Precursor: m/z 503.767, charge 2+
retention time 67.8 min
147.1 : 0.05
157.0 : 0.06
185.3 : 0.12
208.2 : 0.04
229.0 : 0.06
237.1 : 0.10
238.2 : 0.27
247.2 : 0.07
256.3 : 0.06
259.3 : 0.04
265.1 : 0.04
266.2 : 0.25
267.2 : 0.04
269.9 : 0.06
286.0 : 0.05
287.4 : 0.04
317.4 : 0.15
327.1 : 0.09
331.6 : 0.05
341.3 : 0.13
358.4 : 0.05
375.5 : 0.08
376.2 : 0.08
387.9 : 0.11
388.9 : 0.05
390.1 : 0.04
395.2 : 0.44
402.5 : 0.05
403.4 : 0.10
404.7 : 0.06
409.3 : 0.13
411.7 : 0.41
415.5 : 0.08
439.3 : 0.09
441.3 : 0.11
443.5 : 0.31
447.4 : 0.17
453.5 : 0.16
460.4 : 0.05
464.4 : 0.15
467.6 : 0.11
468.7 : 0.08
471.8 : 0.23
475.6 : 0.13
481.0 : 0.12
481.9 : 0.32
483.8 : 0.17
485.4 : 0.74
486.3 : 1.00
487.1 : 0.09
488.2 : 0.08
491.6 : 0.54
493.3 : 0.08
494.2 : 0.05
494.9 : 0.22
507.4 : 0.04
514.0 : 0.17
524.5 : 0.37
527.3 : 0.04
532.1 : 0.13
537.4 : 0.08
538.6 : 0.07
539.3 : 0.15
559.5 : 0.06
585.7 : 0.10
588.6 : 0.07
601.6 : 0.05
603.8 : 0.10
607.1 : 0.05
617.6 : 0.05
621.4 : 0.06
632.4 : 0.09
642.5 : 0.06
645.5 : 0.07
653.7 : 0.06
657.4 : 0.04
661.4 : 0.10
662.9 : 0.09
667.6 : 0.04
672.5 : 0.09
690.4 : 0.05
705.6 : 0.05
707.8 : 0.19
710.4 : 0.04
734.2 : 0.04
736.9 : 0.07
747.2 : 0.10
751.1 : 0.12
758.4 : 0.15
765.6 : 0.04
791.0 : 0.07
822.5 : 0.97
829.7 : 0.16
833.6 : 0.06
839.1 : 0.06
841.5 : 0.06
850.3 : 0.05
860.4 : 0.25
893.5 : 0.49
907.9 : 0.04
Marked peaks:
m/z 822.5: y8
m/z 893.5: y9
m/z 411.7: y8(2+)
m/z 238.2: b3-H2O or y5(2+)
m/z 860.4: b9
m/z 494.9: parent-H2O(2+)
m/z 447.4: y9(2+)
m/z 317.4: y3
m/z 475.6: y5
m/z 532.1: b5
m/z 185.3: b2
m/z 747.2: b8
m/z 403.4: b4
m/z 672.5: b7-H2O
m/z 256.3: b3
m/z 690.4: b7
m/z 147.1: y1
Call: IAAM(+15.99)ESAGIK
Probability: 99%
Formula: C42H75N11O15S; Bond coverage: 8 of 9

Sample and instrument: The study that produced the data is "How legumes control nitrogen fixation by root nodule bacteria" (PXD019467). The sample comes from Rhizobium johnstonii 3841. The sample: strain: 3841; material: bacterial cells (nodule bacteroids mixed with free-living cells); mix: unlabelled pea nodule bacteroids vs 15N-labelled free-living cells (AMS with succinate). Enzyme used for proteolysis: trypsin. Precursors were fragmented using CID; instrument: LTQ Orbitrap. Expect fragment mass errors of up to 0.5 m/z.